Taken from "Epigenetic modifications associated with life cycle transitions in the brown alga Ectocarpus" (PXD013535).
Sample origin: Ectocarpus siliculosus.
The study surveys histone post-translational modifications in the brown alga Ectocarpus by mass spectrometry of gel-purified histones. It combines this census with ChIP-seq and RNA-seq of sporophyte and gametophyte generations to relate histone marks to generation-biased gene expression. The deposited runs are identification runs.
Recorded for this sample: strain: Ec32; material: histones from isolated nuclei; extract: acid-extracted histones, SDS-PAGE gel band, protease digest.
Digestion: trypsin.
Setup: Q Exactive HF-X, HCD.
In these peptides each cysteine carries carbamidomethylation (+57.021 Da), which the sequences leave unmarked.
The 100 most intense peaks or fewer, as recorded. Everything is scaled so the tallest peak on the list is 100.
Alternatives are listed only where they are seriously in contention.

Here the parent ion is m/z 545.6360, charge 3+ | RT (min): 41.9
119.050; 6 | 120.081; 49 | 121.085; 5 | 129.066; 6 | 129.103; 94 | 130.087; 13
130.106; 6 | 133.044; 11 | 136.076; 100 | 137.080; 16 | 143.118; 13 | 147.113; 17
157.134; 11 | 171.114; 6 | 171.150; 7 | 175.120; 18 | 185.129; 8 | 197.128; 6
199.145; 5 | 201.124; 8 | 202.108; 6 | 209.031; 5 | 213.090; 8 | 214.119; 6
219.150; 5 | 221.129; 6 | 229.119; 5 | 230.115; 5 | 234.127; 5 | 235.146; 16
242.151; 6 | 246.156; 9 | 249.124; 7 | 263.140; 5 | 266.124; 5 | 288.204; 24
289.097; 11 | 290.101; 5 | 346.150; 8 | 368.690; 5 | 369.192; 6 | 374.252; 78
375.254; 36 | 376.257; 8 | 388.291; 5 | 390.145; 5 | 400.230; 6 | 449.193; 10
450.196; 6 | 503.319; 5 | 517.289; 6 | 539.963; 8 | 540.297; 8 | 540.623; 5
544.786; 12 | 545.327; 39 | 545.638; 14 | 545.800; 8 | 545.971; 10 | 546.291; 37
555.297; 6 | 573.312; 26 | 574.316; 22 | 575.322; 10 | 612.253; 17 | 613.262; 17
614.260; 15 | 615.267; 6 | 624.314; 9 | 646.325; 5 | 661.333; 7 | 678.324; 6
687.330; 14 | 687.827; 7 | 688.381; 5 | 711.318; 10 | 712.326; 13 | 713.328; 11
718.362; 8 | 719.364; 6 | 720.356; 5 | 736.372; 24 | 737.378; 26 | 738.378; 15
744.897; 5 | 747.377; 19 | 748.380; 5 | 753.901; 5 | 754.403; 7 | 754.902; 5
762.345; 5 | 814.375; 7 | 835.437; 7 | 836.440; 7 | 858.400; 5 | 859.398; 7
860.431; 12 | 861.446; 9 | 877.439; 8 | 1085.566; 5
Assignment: KMNWETTLKDLKK
Match confidence: 90%
PTMs: none; Calculated monoisotopic mass: 1633.8862 Da; Mass error: +0.0 ppm; Share of listed intensity explained: 16%; Bond coverage: 5 of 12; Protein's organism: Ectocarpus siliculosus; Neutral mass: 1633.886 Da; Order not fixed by the main ion series: N3-K9, L11-K12
Ion assignments: 129.103 is y1-H2O, 130.087 is y1-NH3, 130.106 is y1-H2O isotope, 147.113 is y1, 388.291 is y3, 503.319 is y4, 539.963 is precursor-NH3+++, 540.297 is precursor-NH3+++ isotope, 545.638 is precursor+++, 545.971 is precursor+++ isotope, 688.381 is y11++, 744.897 is b12++, 753.901 is y12++, 754.403 is y12++ isotope, 754.902 is y12++ 2nd isotope